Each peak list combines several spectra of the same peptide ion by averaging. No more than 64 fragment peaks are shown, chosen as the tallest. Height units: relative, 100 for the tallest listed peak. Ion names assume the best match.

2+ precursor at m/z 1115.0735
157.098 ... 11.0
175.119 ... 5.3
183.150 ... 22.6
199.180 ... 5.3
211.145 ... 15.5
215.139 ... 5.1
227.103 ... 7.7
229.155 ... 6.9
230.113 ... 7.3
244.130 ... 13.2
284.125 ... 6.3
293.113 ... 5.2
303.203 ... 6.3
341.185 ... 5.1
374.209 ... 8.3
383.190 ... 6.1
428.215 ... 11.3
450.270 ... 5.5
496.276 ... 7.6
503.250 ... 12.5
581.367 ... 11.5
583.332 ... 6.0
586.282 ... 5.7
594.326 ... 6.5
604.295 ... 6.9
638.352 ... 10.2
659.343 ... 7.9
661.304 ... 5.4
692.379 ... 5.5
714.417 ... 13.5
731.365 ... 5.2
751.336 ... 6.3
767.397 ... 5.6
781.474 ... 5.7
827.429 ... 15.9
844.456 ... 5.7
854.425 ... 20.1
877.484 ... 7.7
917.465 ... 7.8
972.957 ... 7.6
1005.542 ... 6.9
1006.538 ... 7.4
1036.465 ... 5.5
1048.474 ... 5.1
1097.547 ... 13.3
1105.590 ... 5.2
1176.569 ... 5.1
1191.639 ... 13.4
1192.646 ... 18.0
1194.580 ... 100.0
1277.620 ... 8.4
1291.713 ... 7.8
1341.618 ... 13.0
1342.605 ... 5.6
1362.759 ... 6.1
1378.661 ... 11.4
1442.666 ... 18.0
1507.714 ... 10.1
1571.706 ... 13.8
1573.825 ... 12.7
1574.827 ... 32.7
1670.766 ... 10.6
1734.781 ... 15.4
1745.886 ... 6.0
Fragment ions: 175.119 -> y1, 199.180 -> a2, 714.417 -> y6, 877.484 -> y7, 1005.542 -> y8, 1006.538 -> y8+i, 1191.639 -> y10, 1192.646 -> y10+i, 1573.825 -> y14, 1745.886 -> y16
Match: LIEQGN(deam)PDAVSVQYPLSELR, probability 75% or LIEQGNPDAVSVQ(deam)YPLSELR, probability 15%
Protein match: Inner membrane protein YejM (yejM, P0AD27) | Position in protein: 233-252

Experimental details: Sampled organism(s): Escherichia coli. Fragmentation method: HCD.